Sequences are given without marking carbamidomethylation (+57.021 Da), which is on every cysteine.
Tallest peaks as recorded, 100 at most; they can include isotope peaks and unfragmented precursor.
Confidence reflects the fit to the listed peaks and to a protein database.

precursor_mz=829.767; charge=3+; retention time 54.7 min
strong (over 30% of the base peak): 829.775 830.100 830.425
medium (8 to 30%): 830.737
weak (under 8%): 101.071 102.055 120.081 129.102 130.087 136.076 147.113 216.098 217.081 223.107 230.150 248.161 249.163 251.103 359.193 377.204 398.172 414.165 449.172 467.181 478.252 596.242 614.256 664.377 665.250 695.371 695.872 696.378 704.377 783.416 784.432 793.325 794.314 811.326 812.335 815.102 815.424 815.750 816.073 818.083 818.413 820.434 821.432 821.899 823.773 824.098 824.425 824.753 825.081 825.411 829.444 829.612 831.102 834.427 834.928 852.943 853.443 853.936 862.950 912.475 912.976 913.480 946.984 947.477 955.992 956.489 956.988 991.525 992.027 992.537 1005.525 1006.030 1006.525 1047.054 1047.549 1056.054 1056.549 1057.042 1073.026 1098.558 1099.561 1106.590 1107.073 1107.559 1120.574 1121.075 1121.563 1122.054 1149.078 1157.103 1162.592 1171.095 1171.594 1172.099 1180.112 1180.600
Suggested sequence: AGVVGRQDISDVARNEGVSVTETK
Confidence: 99%
Formula: C102H175N33O39
Matched intensity: 20%
Bond coverage: 11 of 23
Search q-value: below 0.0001
Neutral mass: 2486.279 Da
Labelled peaks: [(1121.075, "b22²⁺ 13C"), (1120.574, "b22²⁺"), (248.161, "y2"), (824.098, "precursor-NH3³⁺"), (824.425, "precursor-NH3³⁺ 13C"), (695.371, "y13²⁺"), (129.102, "y1-H2O"), (823.773, "precursor-H2O³⁺"), (1098.558, "b11"), (147.113, "y1"), (1006.030, "b20²⁺ 13C"), (1171.594, "b23²⁺ 13C"), (1005.525, "b20²⁺"), (824.753, "precursor-NH3³⁺ 13C2"), (695.872, "y13²⁺ 13C"), (912.475, "b18²⁺"), (912.976, "b18²⁺ 13C"), (1056.549, "b21²⁺ 13C"), (852.943, "y16²⁺"), (1171.095, "b23²⁺"), (955.992, "b19²⁺"), (1056.054, "b21²⁺"), (853.443, "y16²⁺ 13C"), (783.416, "b8"), (1099.561, "b11 13C"), (1172.099, "b23²⁺ 13C2"), (956.489, "b19²⁺ 13C"), (478.252, "y4"), (1006.525, "b20²⁺ 13C2"), (834.427, "b16²⁺"), (820.434, "y8"), (102.055, "imm E"), (130.087, "y1-NH3"), (825.081, "precursor-NH3³⁺ 13C3"), (1057.042, "b21²⁺ 13C2"), (1047.549, "b21-H2O²⁺ 13C"), (913.480, "b18²⁺ 13C2"), (947.477, "b19-NH3²⁺"), (230.150, "y2-H2O"), (834.928, "b16²⁺ 13C"), (1180.112, "y22²⁺"), (1047.054, "b21-H2O²⁺"), (696.378, "y13²⁺ 13C2"), (821.432, "y8 13C"), (946.984, "b19-H2O²⁺"), (956.988, "b19²⁺ 13C2"), (359.193, "y3-H2O"), (862.950, "b17²⁺"), (377.204, "y3"), (249.163, "y2 13C"), (101.071, "a2"), (704.377, "b14-NH3²⁺")]

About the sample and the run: Bead-beating lysis in 5% SDS, S-Trap digestion with trypsin, 1 µg peptides on 75 cm PepMap C18 nanoLC, 140 min gradient, Orbitrap Exploris 480 DDA top-15. Experimental condition: material: tempeh; extract: SDS lysate, S-Trap tryptic peptides. Protein cleavage by trypsin. Precursors were fragmented using HCD; instrument: Orbitrap Exploris 480.